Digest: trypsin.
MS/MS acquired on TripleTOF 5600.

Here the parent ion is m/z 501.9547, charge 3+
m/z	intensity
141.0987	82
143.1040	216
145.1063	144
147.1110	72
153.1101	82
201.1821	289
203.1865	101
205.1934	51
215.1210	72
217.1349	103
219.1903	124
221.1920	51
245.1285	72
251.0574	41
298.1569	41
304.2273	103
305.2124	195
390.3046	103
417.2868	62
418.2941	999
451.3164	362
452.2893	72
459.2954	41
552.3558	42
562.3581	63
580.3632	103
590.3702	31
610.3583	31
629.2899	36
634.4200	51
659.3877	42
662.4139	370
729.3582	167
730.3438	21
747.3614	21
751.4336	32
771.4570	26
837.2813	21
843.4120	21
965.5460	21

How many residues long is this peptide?
Length: 7 residues.

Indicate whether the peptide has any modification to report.
Yes, the peptide bears an iTRAQ 8-plex tag on the N-terminus, methylthio (MMTS) blocking on C5 and an iTRAQ 8-plex tag on K7.

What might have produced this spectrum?
(itraq8)-LPFIC(mmts)EK(itraq8)
Estimated probability: 0.95

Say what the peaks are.
451.3164: y1
580.3632: y2
729.3582: y3
418.2941: b1
662.4139: b3
390.3046: a1
634.4200: a3
217.1349: int PF-CO
245.1285: int PF
305.2124: tag ion

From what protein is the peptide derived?
Lymphocyte antigen 75 (LY75, O60449), residues 926 to 932.